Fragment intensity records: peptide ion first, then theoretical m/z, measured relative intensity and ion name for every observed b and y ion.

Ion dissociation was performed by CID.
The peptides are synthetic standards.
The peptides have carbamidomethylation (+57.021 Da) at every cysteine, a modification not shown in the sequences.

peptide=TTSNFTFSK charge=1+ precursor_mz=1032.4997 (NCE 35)
{381.213, 37} <y3>
{404.178, 5} <b4>
{482.261, 91} <y4>
{551.246, 23} <b5>
{629.329, 50} <y5>
{652.294, 18} <b6>
{743.372, 42} <y6>
{799.362, 29} <b7>
{830.404, 100} <y7>
{886.394, 27} <b8>
{931.452, 14} <y8>

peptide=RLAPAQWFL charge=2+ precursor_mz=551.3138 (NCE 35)
{219.645, 1} <b4^2+>
{255.163, 1} <b5^2+>
{270.192, 1} <b2>
{279.170, 14} <y2>
{319.193, 1} <b6^2+>
{341.230, 15} <b3>
{412.232, 19} <b7^2+>
{438.282, 1} <b4>
{465.250, 9} <y3>
{485.767, 100} <b8^2+>
{509.319, 2} <b5>
{593.308, 1} <y4>
{637.378, 15} <b6>
{664.345, 1} <y5>
{761.398, 14} <y6>
{823.457, 32} <b7>
{832.435, 1} <y7>
{970.526, 5} <b8>

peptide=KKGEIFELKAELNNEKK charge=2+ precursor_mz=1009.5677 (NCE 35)
{443.261, 1} <b4>
{518.293, 1} <y4>
{556.345, 3} <b5>
{632.336, 2} <y5>
{637.361, 2} <b11^2+>
{658.364, 2} <y11^2+>
{693.903, 2} <b12^2+>
{703.414, 4} <b6>
{731.899, 2} <y12^2+>
{745.420, 7} <y6>
{788.441, 3} <y13^2+>
{807.946, 5} <b14^2+>
{832.456, 5} <b7>
{852.962, 2} <y14^2+>
{872.467, 11} <b15^2+>
{874.463, 3} <y7>
{881.473, 11} <y15^2+>
{945.500, 100} <y8>
{945.520, 100} <y16^2+>
{945.540, 100} <b8>
{1073.595, 14} <y9>
{1073.635, 14} <b9>
{1144.672, 2} <b10>
{1186.679, 7} <y10>
{1273.715, 5} <b11>
{1315.722, 4} <y11>
{1386.799, 3} <b12>
{1462.790, 6} <y12>
{1575.874, 4} <y13>
{1614.885, 2} <b14>
{1743.928, 2} <b15>
{1761.938, 2} <y15>

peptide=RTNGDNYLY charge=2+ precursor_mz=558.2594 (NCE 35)
{182.081, 19} <y1>
{215.114, 1} <b4^2+>
{258.156, 1} <b2>
{295.165, 10} <y2>
{329.649, 1} <b6^2+>
{372.199, 1} <b3>
{411.180, 14} <b7^2+>
{429.220, 2} <b4>
{458.229, 7} <y3>
{467.723, 100} <b8^2+>
{544.247, 3} <b5>
{572.271, 1} <y4>
{658.290, 3} <b6>
{687.298, 4} <y5>
{744.320, 1} <y6>
{821.354, 30} <b7>
{858.363, 1} <y7>
{934.438, 66} <b8>
{959.411, 1} <y8>

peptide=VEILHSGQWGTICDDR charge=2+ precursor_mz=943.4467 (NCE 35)
{290.146, 19} <y2>
{342.202, 8} <b3>
{405.173, 7} <y3>
{455.286, 3} <b4>
{525.772, 5} <b9^2+>
{554.283, 4} <b10^2+>
{565.203, 21} <y4>
{575.751, 4} <y9^2+>
{592.345, 22} <b5>
{604.262, 5} <y10^2+>
{647.778, 1} <y11^2+>
{661.349, 10} <b12^2+>
{678.288, 11} <y5>
{679.377, 24} <b6>
{716.307, 39} <y12^2+>
{736.399, 7} <b7>
{741.364, 5} <b13^2+>
{772.849, 20} <y13^2+>
{779.335, 19} <y6>
{829.391, 51} <y14^2+>
{836.357, 70} <y7>
{856.391, 16} <b15^2+>
{864.457, 31} <b8>
{1022.436, 48} <y8>
{1050.537, 27} <b9>
{1107.558, 6} <b10>
{1150.495, 10} <y9>
{1207.516, 56} <y10>
{1208.606, 25} <b11>
{1294.548, 100} <y11>
{1321.690, 15} <b12>
{1431.607, 37} <y12>
{1481.721, 9} <b13>
{1544.691, 5} <y13>
{1596.748, 40} <b14>
{1657.775, 1} <y14>
{1711.774, 11} <b15>

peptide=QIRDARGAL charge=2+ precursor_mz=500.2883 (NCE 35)
{203.139, 1} <y2>
{208.634, 1} <y4^2+>
{242.150, 1} <b2>
{244.153, 1} <y5^2+>
{257.143, 1} <b4^2+>
{260.160, 1} <y3>
{292.661, 1} <b5^2+>
{301.666, 1} <y6^2+>
{370.712, 17} <b6^2+>
{379.717, 3} <y7^2+>
{398.251, 6} <b3>
{416.262, 9} <y4>
{434.741, 39} <b8^2+>
{436.259, 7} <y8^2+>
{487.299, 100} <y5>
{513.278, 98} <b4>
{584.315, 4} <b5>
{602.326, 18} <y6>
{740.416, 1} <b6>
{758.427, 1} <y7>
{797.438, 1} <b7>
{868.475, 1} <b8>
{871.511, 1} <y8>

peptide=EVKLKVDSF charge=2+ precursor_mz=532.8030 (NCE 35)
{166.086, 13} <y1>
{229.118, 4} <b2>
{253.118, 41} <y2>
{298.158, 1} <y5^2+>
{349.234, 2} <b6^2+>
{357.213, 3} <b3>
{368.145, 8} <y3>
{406.747, 8} <b7^2+>
{418.747, 66} <y7^2+>
{450.263, 22} <b8^2+>
{467.214, 8} <y4>
{468.282, 100} <y8^2+>
{470.297, 8} <b4>
{595.309, 51} <y5>
{598.392, 5} <b5>
{697.461, 7} <b6>
{708.393, 66} <y6>
{812.488, 14} <b7>
{836.488, 34} <y7>
{899.520, 6} <b8>
{935.556, 1} <y8>

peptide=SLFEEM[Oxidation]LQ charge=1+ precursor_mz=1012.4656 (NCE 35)
{348.192, 1} <b3>
{407.196, 7} <y3>
{477.234, 7} <b4>
{536.238, 4} <y4>
{606.277, 10} <b5>
{665.281, 4} <y5>
{753.312, 35} <b6>
{812.349, 20} <y6>
{866.396, 100} <b7>
{925.434, 1} <y7>

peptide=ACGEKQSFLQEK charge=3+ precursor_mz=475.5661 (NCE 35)
{147.113, 1} <y1>
{202.611, 1} <y3^2+>
{232.075, 13} <b2>
{259.153, 1} <y4^2+>
{273.621, 1} <b5^2+>
{276.155, 1} <y2>
{289.096, 2} <b3>
{332.687, 2} <y5^2+>
{337.650, 2} <b6^2+>
{376.203, 1} <y6^2+>
{381.166, 4} <b7^2+>
{404.214, 5} <y3>
{418.139, 5} <b4>
{440.232, 6} <y7^2+>
{454.700, 6} <b8^2+>
{504.280, 4} <y8^2+>
{511.242, 2} <b9^2+>
{517.298, 21} <y4>
{546.234, 3} <b5>
{568.801, 2} <y9^2+>
{575.271, 2} <b10^2+>
{597.312, 100} <y10^2+>
{639.793, 2} <b11^2+>
{664.366, 9} <y5>
{674.293, 2} <b6>
{677.327, 16} <y11^2+>
{751.398, 9} <y6>
{761.325, 2} <b7>
{879.457, 1} <y7>
{908.393, 1} <b8>
{1021.477, 1} <b9>

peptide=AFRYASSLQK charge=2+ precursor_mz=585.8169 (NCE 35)
{219.113, 2} <b2>
{275.171, 9} <y2>
{305.161, 1} <b5^2+>
{317.182, 1} <y6^2+>
{375.214, 13} <b3>
{388.255, 7} <y3>
{392.193, 3} <b7^2+>
{448.735, 7} <b8^2+>
{475.287, 9} <y4>
{538.277, 7} <b4>
{550.298, 15} <y9^2+>
{562.320, 18} <y5>
{609.314, 21} <b5>
{633.357, 7} <y6>
{696.346, 15} <b6>
{783.378, 36} <b7>
{796.420, 18} <y7>
{896.462, 100} <b8>
{952.521, 3} <y8>
{1024.521, 100} <b9>
{1099.589, 1} <y9>